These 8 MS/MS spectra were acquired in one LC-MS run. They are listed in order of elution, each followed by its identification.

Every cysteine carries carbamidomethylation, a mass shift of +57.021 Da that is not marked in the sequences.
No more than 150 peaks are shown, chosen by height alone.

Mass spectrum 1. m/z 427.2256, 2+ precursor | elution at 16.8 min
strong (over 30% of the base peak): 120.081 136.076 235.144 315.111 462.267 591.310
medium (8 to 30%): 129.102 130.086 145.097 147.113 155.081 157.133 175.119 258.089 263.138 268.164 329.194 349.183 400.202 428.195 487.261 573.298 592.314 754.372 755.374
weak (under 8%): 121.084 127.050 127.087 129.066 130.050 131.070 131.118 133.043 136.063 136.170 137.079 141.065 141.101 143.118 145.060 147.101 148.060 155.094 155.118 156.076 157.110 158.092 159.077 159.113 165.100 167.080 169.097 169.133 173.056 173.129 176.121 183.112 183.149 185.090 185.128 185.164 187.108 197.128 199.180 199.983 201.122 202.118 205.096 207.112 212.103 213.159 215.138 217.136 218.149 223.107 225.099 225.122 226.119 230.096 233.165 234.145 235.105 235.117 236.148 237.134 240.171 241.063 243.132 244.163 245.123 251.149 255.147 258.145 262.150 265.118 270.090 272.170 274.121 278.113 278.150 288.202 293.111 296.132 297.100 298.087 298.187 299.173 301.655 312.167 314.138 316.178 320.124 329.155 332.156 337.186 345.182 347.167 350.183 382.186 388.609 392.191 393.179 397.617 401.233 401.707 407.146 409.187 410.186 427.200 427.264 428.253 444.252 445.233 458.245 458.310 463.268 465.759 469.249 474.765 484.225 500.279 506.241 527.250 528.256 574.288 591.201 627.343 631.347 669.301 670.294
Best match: VYELSSR
P(correct): 0.99
Monoisotopic mass: 852.4341 Da | Mass error: +2.9 ppm | Cleavages seen: 6 of 6 | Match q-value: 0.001 | Neutral mass: 852.437 Da
Peaks accounted for: 175.119 = y1, 262.150 = y2, 349.183 = y3, 462.267 = y4, 591.310 = y5, 754.372 = y6, 263.138 = b2, 157.110 = y1-H2O, 158.092 = y1-NH3, 245.123 = y2-NH3, 332.156 = y3-NH3, 444.252 = y4-H2O, 573.298 = y5-H2O, 574.288 = b5-H2O, 235.144 = a2, 173.129 = int(LS-CO), 183.112 = int(LS-H2O), 201.122 = int(LS), 215.138 = int(EL-CO), 225.122 = int(EL-H2O), 243.132 = int(EL), 265.118 = int(YE-CO), 293.111 = int(YE), 136.076 = imm(Y), 137.079 = imm(Y) M+1, 176.121 = y1 M+1, 236.148 = a2 M+1, 350.183 = y3 M+1, 463.268 = y4 M+1, 592.314 = y5 M+1, 755.374 = y6 M+1

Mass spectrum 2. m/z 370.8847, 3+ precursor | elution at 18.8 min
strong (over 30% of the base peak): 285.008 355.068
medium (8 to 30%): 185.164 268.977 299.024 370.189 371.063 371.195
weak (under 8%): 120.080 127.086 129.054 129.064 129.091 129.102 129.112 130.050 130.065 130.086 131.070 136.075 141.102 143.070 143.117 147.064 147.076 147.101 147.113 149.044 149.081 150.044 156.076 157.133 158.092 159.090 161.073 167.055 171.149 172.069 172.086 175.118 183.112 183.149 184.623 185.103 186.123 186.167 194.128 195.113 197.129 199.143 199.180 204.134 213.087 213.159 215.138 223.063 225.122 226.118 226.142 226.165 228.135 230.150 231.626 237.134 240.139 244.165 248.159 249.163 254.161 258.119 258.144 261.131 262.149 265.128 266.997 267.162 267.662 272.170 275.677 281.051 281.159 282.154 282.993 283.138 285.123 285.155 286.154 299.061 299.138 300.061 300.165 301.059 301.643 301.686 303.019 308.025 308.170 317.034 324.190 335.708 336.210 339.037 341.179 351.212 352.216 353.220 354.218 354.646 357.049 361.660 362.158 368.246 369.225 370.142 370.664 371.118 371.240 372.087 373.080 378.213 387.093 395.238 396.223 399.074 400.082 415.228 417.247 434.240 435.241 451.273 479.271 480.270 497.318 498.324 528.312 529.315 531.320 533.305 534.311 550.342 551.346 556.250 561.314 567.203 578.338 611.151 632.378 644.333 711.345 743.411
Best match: PRPQVVWTK
P(correct): 0.85
Monoisotopic mass: 1109.6346 Da | Mass error: -2.1 ppm | Cleavages seen: 7 of 8 | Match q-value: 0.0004 | From protein: Myosin-binding protein C, fast-type (Mybpc2, Q5XKE0) | Organism: Mus musculus | Neutral mass: 1109.632 Da
Peaks accounted for: 147.113 = y1, 248.159 = y2, 434.240 = y3, 533.305 = y4, 632.378 = y5, 254.161 = b2, 351.212 = b3, 479.271 = b4, 240.139 = b4^2, 578.338 = b5, 129.102 = y1-H2O, 130.086 = y1-NH3, 230.150 = y2-H2O, 743.411 = y6-NH3, 237.134 = b2-NH3, 231.626 = b4-NH3^2, 561.314 = b5-NH3, 281.159 = b5-NH3^2, 226.165 = a2, 451.273 = a4, 550.342 = a5, 129.112 = imm(R), 159.090 = imm(W), 435.241 = y3 M+1, 480.270 = b4 M+1, 534.311 = y4 M+1, 551.346 = a5 M+1

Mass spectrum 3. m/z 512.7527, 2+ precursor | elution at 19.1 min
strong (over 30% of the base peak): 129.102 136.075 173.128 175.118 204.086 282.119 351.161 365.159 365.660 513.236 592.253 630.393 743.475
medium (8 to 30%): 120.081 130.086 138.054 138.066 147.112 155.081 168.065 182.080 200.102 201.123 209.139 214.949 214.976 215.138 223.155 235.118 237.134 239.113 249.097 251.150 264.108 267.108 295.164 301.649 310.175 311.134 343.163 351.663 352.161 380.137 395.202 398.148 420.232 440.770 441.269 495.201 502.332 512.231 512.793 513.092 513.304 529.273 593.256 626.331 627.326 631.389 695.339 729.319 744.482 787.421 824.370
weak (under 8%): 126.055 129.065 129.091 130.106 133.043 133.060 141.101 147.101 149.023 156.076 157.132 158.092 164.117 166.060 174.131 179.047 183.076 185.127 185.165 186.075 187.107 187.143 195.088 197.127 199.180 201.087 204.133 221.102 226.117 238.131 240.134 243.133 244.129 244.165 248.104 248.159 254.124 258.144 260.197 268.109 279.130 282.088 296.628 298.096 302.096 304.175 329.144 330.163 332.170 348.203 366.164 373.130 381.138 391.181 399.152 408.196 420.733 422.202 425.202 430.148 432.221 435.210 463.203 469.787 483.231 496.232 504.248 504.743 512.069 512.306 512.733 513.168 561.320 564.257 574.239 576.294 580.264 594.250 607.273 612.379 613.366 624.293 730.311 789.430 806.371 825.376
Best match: SLEAQADKY
P(correct): 0.95
Monoisotopic mass: 1023.4873 Da | Mass error: +3.5 ppm | Cleavages seen: 7 of 8 | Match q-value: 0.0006 | From protein: Tropomyosin beta chain (Tpm2, P58774) | Organism: Mus musculus | Neutral mass: 1023.491 Da
Peaks accounted for: 182.080 = y1, 310.175 = y2, 425.202 = y3, 496.232 = y4, 624.293 = y5, 695.339 = y6, 824.370 = y7, 201.123 = b2, 330.163 = b3, 607.273 = y5-NH3, 806.371 = y7-H2O, 173.128 = a2, 504.248 = p-NH3^2, 136.075 = imm(Y), 174.131 = a2 M+1, 825.376 = y7 M+1

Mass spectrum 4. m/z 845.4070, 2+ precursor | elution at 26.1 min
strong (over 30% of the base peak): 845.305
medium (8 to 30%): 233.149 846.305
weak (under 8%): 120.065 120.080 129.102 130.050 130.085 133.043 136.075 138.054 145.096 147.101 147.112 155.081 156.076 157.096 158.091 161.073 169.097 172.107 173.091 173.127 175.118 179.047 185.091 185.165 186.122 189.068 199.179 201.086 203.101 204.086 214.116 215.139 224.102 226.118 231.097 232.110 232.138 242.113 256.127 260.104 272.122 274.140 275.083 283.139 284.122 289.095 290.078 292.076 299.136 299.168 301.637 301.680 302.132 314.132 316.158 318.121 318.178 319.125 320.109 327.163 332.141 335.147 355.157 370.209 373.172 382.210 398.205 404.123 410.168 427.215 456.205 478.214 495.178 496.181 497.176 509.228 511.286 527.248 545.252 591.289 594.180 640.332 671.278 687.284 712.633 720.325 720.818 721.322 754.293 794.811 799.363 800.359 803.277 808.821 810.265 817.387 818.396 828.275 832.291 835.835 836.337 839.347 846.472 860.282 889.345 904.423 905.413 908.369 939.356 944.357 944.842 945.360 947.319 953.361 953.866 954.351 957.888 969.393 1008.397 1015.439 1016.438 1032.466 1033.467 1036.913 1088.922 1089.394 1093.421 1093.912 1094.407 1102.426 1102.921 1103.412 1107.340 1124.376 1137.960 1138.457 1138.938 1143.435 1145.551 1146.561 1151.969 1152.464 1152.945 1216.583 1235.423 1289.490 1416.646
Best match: TATAEALQSPELCGNK
P(correct): 0.99
Monoisotopic mass: 1688.8039 Da | Mass error: -2.7 ppm | Cleavages seen: 12 of 15 | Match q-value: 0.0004 | From protein: Pregnancy zone protein (Pzp, Q61838) | Organism: Mus musculus | Neutral mass: 1688.799 Da
Peaks accounted for: 147.112 = y1, 318.178 = y3, 478.214 = y4, 591.289 = y5, 720.325 = y6, 817.387 = y7, 904.423 = y8, 1032.466 = y9, 1145.551 = y10, 1216.583 = y11, 1416.646 = y13, 173.091 = b2, 274.140 = b3, 545.252 = b6, 129.102 = y1-H2O, 130.085 = y1-NH3, 799.363 = y7-H2O, 1015.439 = y9-NH3, 155.081 = b2-H2O, 256.127 = b3-H2O, 327.163 = b4-H2O, 456.205 = b5-H2O, 527.248 = b6-H2O, 640.332 = b7-H2O, 145.096 = a2, 272.122 = int(AEA), 284.122 = int(TAE-H2O), 302.132 = int(TAE), 314.132 = int(SPE), 373.172 = int(ATAE), 427.215 = int(SPEL), 671.278 = int(PELCGN), 133.043 = imm(C(cam)), 818.396 = y7 M+1, 1016.438 = y9-NH3 M+1, 1033.467 = y9 M+1, 1146.561 = y10 M+1

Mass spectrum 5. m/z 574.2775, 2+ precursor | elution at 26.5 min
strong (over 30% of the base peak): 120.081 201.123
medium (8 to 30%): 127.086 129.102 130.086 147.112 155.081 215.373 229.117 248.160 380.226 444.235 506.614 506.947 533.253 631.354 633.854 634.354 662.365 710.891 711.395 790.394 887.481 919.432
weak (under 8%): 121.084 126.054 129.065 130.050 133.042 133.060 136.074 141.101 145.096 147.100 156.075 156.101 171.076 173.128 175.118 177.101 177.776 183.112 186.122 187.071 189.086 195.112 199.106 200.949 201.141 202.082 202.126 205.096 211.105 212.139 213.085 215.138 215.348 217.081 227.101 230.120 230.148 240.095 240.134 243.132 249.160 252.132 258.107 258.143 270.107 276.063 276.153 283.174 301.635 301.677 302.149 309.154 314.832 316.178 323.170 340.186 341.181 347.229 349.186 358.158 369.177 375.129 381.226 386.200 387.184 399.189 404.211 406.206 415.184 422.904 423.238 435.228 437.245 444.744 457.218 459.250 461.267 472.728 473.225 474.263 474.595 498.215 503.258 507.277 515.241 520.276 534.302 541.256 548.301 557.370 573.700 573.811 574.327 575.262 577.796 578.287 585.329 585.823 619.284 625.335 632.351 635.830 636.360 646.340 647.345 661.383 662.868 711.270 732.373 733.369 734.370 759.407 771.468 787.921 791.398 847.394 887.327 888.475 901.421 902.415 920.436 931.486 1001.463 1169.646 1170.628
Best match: DLEGSLEQEK
P(correct): 0.99
Monoisotopic mass: 1146.5404 Da | Mass error: -0.0 ppm | Cleavages seen: 8 of 9 | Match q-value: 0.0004 | Neutral mass: 1146.540 Da
Peaks accounted for: 147.112 = y1, 276.153 = y2, 404.211 = y3, 533.253 = y4, 646.340 = y5, 733.369 = y6, 790.394 = y7, 919.432 = y8, 229.117 = b2, 358.158 = b3, 415.184 = b4, 129.102 = y1-H2O, 130.086 = y1-NH3, 258.143 = y2-H2O, 386.200 = y3-H2O, 387.184 = y3-NH3, 515.241 = y4-H2O, 901.421 = y8-H2O, 211.105 = b2-H2O, 201.123 = a2, 202.126 = a2 M+1, 230.120 = b2 M+1, 647.345 = y5 M+1, 734.370 = y6 M+1, 791.398 = y7 M+1, 920.436 = y8 M+1

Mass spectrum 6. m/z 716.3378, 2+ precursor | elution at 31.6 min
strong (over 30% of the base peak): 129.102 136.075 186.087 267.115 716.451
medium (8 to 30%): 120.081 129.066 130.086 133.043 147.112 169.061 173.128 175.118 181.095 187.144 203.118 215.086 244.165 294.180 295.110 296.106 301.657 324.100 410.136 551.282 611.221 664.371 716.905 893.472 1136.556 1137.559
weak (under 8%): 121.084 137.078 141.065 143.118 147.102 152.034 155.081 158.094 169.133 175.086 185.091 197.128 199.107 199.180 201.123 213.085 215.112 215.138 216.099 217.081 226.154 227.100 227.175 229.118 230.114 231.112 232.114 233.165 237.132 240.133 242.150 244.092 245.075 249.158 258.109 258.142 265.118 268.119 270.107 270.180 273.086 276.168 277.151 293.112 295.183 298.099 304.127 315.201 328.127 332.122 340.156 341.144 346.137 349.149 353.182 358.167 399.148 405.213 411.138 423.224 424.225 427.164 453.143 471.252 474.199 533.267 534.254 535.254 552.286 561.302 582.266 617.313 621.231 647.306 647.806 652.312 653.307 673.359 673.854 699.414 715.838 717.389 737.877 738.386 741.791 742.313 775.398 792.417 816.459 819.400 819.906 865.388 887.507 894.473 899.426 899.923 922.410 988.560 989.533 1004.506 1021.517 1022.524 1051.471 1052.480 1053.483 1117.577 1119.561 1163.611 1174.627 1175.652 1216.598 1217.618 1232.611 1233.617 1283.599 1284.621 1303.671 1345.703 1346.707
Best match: M[Oxidation]FDQTQIQEFK via the M+1 peak
P(correct): 0.99
Monoisotopic mass: 1429.6548 Da | Cleavages seen: 9 of 10 | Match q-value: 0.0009 | Neutral mass: 1430.661 Da (M+1 peak)
Peaks accounted for: 147.112 = y1, 294.180 = y2, 423.224 = y3, 551.282 = y4, 664.371 = y5, 792.417 = y6, 893.472 = y7, 1021.517 = y8, 1136.556 = y9, 295.110 = b2, 410.136 = b3, 129.102 = y1-H2O, 130.086 = y1-NH3, 276.168 = y2-H2O, 277.151 = y2-NH3, 405.213 = y3-H2O, 533.267 = y4-H2O, 534.254 = y4-NH3, 775.398 = y6-NH3, 1004.506 = y8-NH3, 231.112 = b2-CH4SO, 346.137 = b3-CH4SO, 474.199 = b4-CH4SO, 621.231 = b5-H2O, 267.115 = a2, 715.838 = p^2, 471.252 = int(QTQI), 120.081 = imm(F), 121.084 = imm(F) M+1, 268.119 = a2 M+1, 295.183 = y2 M+1, 411.138 = b3 M+1, 424.225 = y3 M+1, 535.254 = y4-NH3 M+1, 552.286 = y4 M+1, 894.473 = y7 M+1, 1022.524 = y8 M+1, 1137.559 = y9 M+1

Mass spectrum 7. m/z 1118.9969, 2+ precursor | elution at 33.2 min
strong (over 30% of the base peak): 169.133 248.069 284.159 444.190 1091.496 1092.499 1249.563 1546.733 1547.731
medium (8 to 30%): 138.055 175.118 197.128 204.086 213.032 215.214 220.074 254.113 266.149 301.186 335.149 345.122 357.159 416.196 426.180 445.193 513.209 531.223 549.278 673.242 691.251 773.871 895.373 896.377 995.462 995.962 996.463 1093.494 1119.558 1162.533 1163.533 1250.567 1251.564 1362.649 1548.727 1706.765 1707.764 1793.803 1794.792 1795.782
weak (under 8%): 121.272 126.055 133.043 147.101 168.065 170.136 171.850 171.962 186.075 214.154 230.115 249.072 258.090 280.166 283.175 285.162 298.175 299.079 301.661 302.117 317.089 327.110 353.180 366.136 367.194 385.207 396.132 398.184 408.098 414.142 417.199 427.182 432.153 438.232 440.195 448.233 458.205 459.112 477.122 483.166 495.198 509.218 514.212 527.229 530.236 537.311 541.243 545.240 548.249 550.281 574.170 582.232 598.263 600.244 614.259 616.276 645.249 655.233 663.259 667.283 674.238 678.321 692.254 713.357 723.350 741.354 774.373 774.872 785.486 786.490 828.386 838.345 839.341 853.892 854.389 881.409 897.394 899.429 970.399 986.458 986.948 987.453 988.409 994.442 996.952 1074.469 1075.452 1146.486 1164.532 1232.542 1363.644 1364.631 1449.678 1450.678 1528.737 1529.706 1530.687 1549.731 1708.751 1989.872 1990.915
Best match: SCPVSCPSLSAPVGCETICR
P(correct): 0.99
Monoisotopic mass: 2235.9745 Da | Mass error: +2.1 ppm | Cleavages seen: 18 of 19 | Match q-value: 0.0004 | Neutral mass: 2235.979 Da
Peaks accounted for: 175.118 = y1, 335.149 = y2, 448.233 = y3, 549.278 = y4, 678.321 = y5, 838.345 = y6, 895.373 = y7, 994.442 = y8, 1091.496 = y9, 1162.533 = y10, 1249.563 = y11, 1362.649 = y12, 1449.678 = y13, 1546.733 = y14, 773.871 = y14^2, 1706.765 = y15, 853.892 = y15^2, 1793.803 = y16, 897.394 = y16^2, 995.462 = y18^2, 248.069 = b2, 345.122 = b3, 444.190 = b4, 531.223 = b5, 691.251 = b6, 1075.452 = b10, 1146.486 = b11, 1074.469 = y9-NH3, 1232.542 = y11-NH3, 616.276 = y11-H2O^2, 1529.706 = y14-NH3, 986.458 = y18-H2O^2, 327.110 = b3-H2O, 426.180 = b4-H2O, 513.209 = b5-H2O, 673.242 = b6-H2O, 220.074 = a2, 416.196 = a4, 663.259 = a6, 169.133 = int(PV-CO), 197.128 = int(PV), 258.090 = int(CP), 266.149 = int(PVS-H2O), 280.166 = int(PSL-H2O), 284.159 = int(PVS), 298.175 = int(PSL), 357.159 = int(CPV), 385.207 = int(PSLS), 432.153 = int(SCPS), 458.205 = int(CPSL), 541.243 = int(PVSCP), 133.043 = imm(C(cam)), 170.136 = int(PV-CO) M+1, 249.072 = b2 M+1, 285.162 = int(PVS) M+1, 417.199 = a4 M+1, 427.182 = b4-H2O M+1, 445.193 = b4 M+1, 514.212 = b5-H2O M+1, 550.281 = y4 M+1, 692.254 = b6 M+1, 774.373 = y14^2 M+1, 774.872 = y14^2 M+2, 839.341 = y6 M+1, 854.389 = y15^2 M+1, 896.377 = y7 M+1, 995.962 = y18^2 M+1, 996.463 = y18^2 M+2, 1092.499 = y9 M+1, 1093.494 = y9 M+2, 1163.533 = y10 M+1, 1164.532 = y10 M+2, 1250.567 = y11 M+1, 1251.564 = y11 M+2, 1363.644 = y12 M+1, 1450.678 = y13 M+1, 1547.731 = y14 M+1, 1548.727 = y14 M+2, 1549.731 = y14 M+3, 1707.764 = y15 M+1, 1794.792 = y16 M+1, 1795.782 = y16 M+2

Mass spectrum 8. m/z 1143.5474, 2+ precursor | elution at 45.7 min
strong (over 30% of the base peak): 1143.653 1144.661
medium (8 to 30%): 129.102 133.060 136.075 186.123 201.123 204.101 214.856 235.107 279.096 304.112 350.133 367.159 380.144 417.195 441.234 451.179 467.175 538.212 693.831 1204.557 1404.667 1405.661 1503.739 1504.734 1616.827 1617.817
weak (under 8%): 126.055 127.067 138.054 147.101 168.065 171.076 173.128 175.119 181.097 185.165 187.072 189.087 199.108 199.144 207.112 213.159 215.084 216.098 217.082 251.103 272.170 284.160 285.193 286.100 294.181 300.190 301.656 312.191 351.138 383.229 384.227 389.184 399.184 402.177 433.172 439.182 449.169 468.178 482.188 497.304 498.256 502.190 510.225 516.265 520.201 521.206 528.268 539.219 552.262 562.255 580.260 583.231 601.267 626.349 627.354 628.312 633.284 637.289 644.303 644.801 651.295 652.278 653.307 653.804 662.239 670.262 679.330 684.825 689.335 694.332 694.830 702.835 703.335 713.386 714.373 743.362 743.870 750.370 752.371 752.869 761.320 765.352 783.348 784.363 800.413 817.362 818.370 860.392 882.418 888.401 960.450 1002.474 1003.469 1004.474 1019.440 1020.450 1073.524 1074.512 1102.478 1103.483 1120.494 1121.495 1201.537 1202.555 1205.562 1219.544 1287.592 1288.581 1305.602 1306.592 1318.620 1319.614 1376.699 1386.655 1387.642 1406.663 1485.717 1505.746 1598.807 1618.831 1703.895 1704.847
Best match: GKPTLESSSDAMTVVLSTDYAN
P(correct): 0.99
Monoisotopic mass: 2285.0733 Da | Mass error: +3.0 ppm | Cleavages seen: 18 of 21 | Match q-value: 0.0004 | From protein: CUB and zona pellucida-like domain-containing protein 1 (Cuzd1, P70412) | Organism: Mus musculus | Neutral mass: 2285.080 Da
Peaks accounted for: 133.060 = y1, 204.101 = y2, 367.159 = y3, 482.188 = y4, 583.231 = y5, 670.262 = y6, 783.348 = y7, 882.418 = y8, 186.123 = b2, 384.227 = b4, 497.304 = b5, 626.349 = b6, 713.386 = b7, 800.413 = b8, 1002.474 = b10, 1073.524 = b11, 1204.557 = b12, 1305.602 = b13, 653.307 = b13^2, 1404.667 = b14, 702.835 = b14^2, 1503.739 = b15, 752.371 = b15^2, 1616.827 = b16, 960.450 = b19^2, 187.072 = y2-NH3, 350.133 = y3-NH3, 765.352 = y7-H2O, 1287.592 = b13-H2O, 644.303 = b13-H2O^2, 1386.655 = b14-H2O, 693.831 = b14-H2O^2, 1485.717 = b15-H2O, 743.362 = b15-H2O^2, 1598.807 = b16-H2O, 171.076 = int(ST-H2O), 173.128 = int(TV-CO), 181.097 = int(PT-H2O), 185.165 = int(VL-CO), 189.087 = int(ST), 199.108 = int(PT), 199.144 = int(VV), 201.123 = int(TV), 207.112 = int(YA-CO), 213.159 = int(VL), 217.082 = int(ES), 235.107 = int(YA), 251.103 = int(DY-CO), 279.096 = int(DY), 294.181 = int(PTL-H2O), 300.190 = int(TVV), 304.112 = int(ESS), 312.191 = int(PTL), 380.144 = int(TDY), 417.195 = int(LESS), 441.234 = int(PTLE), 451.179 = int(TDYA), 467.175 = int(STDY), 528.268 = int(PTLES), 136.075 = imm(Y), 351.138 = y3-NH3 M+1, 468.178 = int(STDY) M+1, 627.354 = b6 M+1, 644.801 = b13-H2O^2 M+1, 653.804 = b13^2 M+1, 694.332 = b14-H2O^2 M+1, 694.830 = b14-H2O^2 M+2, 703.335 = b14^2 M+1, 743.870 = b15-H2O^2 M+1, 752.869 = b15^2 M+1, 1003.469 = b10 M+1, 1004.474 = b10 M+2, 1205.562 = b12 M+1, 1405.661 = b14 M+1, 1406.663 = b14 M+2, 1504.734 = b15 M+1, 1505.746 = b15 M+2

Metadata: Organism of origin: Mus musculus. sEVs isolated by ultracentrifugation with an iodixanol cushion; urea lysis, reduction and alkylation, acetone precipitation, trypsin digestion, C18 desalting; label-free LC-MS/MS on a Q Exactive HF. Sample details: material: prostate tissue small extracellular vesicles; extract: ultracentrifugation with iodixanol density cushion. The proteins had been digested by trypsin. Precursors were fragmented using HCD; instrument: Q Exactive HF.